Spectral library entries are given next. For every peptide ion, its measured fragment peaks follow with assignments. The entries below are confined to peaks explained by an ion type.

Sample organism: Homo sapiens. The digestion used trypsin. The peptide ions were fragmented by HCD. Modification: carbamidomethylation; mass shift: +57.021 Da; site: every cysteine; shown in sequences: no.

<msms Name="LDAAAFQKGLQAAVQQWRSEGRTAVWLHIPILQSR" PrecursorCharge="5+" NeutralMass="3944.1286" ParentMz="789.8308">
<mz>110.071 120.081 159.091 175.119 183.149 187.071 201.123 211.144 214.118 223.155 229.118 251.150 258.108 276.134 300.155 329.145 343.198 357.218 371.191 390.208 413.763 442.228 503.293 589.298 616.377 695.419 696.405 713.429 826.516 930.010 934.845 957.174 963.570 977.536 994.867 1015.561 1034.239 1034.569 1040.545 1040.882 1119.621</mz>
<height>22 3 1 3 7 1 3 4 1 2 10 2 3 2 7 4 1 15 2 3 1 2 14 2 6 1 4 100 5 2 1 5 2 2 19 2 5 12 8 17 2</height>
<label>"immonium H" "immonium F" "immonium W" "y1" "int(IP-CO)" "int(DA)" "a2" "int(IP)" "int(AAA)" "int(LH-CO)" "b2" "int(LH)" "int(DAA)" "int(FQ)" "b3" "int(DAAA)" "a4" "y6++" "b4" "y3" "y7++" "b5" "y4" "b6" "y5" "y6-H2O" "y6-NH3" "y6" "y7" "y16-NH3++" "y24+++" "b26+++" "y8" "y25+++" "b27+++" "b10" "y27+++" "y27+++ isotope" "b28+++" "b28+++ isotope" "y29+++"</label>
</msms>
Reliability: 0.99